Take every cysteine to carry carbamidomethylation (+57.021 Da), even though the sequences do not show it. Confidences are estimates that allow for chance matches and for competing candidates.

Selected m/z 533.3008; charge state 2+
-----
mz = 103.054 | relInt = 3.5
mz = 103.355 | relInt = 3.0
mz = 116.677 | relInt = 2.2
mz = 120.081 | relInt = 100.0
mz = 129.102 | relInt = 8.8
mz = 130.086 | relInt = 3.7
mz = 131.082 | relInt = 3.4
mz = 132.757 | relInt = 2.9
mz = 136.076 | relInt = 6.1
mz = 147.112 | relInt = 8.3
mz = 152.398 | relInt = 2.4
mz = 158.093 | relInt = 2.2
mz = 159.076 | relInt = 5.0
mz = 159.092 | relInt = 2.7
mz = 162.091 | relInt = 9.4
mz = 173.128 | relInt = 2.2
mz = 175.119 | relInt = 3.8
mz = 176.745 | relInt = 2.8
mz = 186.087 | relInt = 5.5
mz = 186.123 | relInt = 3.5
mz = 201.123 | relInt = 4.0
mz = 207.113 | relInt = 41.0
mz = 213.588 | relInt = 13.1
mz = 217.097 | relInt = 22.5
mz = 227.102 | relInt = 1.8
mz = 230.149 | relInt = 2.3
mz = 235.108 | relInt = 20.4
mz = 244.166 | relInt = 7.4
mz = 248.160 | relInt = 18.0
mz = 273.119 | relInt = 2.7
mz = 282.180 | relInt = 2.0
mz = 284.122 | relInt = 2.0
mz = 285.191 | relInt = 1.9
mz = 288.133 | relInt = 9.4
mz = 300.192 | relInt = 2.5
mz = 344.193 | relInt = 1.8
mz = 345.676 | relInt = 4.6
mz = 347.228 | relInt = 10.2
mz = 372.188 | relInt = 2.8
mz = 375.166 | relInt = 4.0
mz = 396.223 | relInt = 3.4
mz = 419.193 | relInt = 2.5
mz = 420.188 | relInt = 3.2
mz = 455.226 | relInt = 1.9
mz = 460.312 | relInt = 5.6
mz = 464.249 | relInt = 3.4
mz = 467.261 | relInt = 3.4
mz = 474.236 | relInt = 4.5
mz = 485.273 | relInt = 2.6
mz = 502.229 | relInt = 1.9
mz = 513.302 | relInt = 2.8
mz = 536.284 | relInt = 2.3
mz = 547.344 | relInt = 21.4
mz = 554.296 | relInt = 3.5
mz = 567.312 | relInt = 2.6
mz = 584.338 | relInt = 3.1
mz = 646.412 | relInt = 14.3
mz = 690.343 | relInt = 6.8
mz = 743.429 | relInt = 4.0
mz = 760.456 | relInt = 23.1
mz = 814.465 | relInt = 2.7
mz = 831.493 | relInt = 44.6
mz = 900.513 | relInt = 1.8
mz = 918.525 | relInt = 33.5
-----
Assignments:
147.112 y1
248.160 y2
347.228 y3
460.312 y4
547.344 y5
646.412 y6
760.456 y7
831.493 y8
918.525 y9
235.108 b2
420.188 b4
129.102 y1-H2O
130.086 y1-NH3
230.149 y2-H2O
743.429 y7-NH3
814.465 y8-NH3
900.513 y9-H2O
217.097 b2-H2O
288.133 b3-H2O
502.229 b5-NH3
207.113 a2
131.082 SA-CO internal
158.093 AN-CO internal
159.076 SA internal
173.128 SL-CO internal
186.087 AN internal
201.123 SL internal
273.119 SAN internal
282.180 VSL-H2O internal
300.192 VSL internal
372.188 SANV internal
120.081 imm(F)
First choice: FSANVSLVTK
Assignment confidence: 99%
Modified residues: none
Chemical formula: C48H80N12O15
Monoisotopic mass: 1064.5866 Da
Precursor error: +0.4 ppm
Intensity explained: 78%
Bond coverage: 9 of 9
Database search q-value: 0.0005
Protein: Calsyntenin-2 (CLSTN2, A0A2B4S5H8)
Position in protein: 376-385
Measured neutral mass: 1064.587 Da
Stretches of unproven order: none

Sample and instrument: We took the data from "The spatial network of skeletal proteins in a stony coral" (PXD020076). The sample is from Stylophora pistillata. Sample details: material: skeleton (cleaned skeletal powder); treatment: BS3 cross-linking; extract: EDTA-soluble skeletal organic matrix. Proteins were digested with trypsin. The mass spectrometer was Q Exactive HF.